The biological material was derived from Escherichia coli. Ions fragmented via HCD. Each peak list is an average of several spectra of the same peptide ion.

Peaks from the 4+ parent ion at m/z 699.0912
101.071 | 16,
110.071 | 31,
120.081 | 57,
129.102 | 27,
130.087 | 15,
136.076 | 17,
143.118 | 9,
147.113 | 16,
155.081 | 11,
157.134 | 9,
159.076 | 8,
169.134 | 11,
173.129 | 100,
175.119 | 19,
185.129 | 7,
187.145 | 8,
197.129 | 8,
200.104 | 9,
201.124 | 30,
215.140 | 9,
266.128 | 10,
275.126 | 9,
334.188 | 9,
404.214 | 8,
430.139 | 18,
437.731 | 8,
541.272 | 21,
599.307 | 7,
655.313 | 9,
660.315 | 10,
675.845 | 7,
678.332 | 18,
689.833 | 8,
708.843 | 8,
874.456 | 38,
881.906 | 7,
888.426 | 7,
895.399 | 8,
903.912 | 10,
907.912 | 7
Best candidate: TVATAQFFITGAFPGC(cam)DIPVHHQEK with a sodium ion in place of a proton (+21.982 Da); the site is not settled
Probability correct: 0.90
Competing matches: none found
Protein match: Glucose-1-phosphatase (agp, P19926)
Protein's organism: Escherichia coli
Labelled peaks:
101.071 → imm(Q)
110.071 → imm(H)
120.081 → imm(F)
129.102 → y1-18
130.087 → y1-17
147.113 → y1
155.081 → PG internal
159.076 → TG internal
169.134 → PV-28 internal
173.129 → a2
187.145 → IT-28 internal
197.129 → PV internal
200.104 → AQ internal
201.124 → b2
215.140 → IT internal
266.128 → HQ internal
275.126 → HH internal
334.188 → PVH internal
404.214 → y3
437.731 → y7^2
541.272 → y4
599.307 → PVHHQ internal
660.315 → y5-18
678.332 → y5
874.456 → y7
907.912 → y16^2